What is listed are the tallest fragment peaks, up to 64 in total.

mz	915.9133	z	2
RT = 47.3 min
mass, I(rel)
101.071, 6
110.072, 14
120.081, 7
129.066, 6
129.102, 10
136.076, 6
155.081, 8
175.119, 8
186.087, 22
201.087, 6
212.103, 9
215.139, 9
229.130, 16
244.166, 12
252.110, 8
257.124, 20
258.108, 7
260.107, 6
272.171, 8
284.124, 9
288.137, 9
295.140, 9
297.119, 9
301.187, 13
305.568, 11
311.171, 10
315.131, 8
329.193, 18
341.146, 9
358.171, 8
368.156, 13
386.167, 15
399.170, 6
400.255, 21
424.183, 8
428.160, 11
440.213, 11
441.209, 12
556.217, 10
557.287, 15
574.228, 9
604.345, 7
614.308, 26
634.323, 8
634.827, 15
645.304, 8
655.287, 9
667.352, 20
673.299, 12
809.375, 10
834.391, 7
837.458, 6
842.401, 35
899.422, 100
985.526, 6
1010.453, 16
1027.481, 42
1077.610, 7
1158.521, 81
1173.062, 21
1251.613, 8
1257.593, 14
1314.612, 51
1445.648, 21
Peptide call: AGGAQ(deam)MGVMQGPMGPMGPR
Estimated confidence: 98%
Modifications: deamidation on Q5 | Theoretical neutral mass: 1829.8045 Da | Share of listed intensity explained: 66% | Protein: Collagen alpha-1(II) chain (Col2a1, P28481) | Species: Mus musculus | Precursor neutral mass: 1829.812 Da | Residues whose order the peaks leave open: A1-G2, P12-M13, P15-M16
Peak identities:
ion	m/z
a2	101.071
b2	129.066
internal GP	155.081
y1	175.119
b3	186.087
internal AQ(deam)	201.087
a4	229.130
b4	257.124
internal GAQ(deam)	258.108
internal MQ	260.107
y2	272.171
internal MGV	288.137
internal GGAQ(deam)	315.131
y3	329.193
a5	358.171
b5-H2O	368.156
b5	386.167
b7-H2O	556.217
y5	557.287
b7	574.228
y6	614.308
a8	645.304
b8-H2O	655.287
b8	673.299
y8	842.401
y9	899.422
y10-NH3	1010.453
y10	1027.481
y11	1158.521
y12	1257.593
y13	1314.612
y14	1445.648

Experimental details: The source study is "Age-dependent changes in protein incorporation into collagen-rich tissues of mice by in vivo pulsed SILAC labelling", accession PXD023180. Organism(s): Mus musculus. The sample: treatment: pulsed SILAC heavy lysine diet. The proteins underwent trypsin digestion. MS2 fragmentation method: HCD.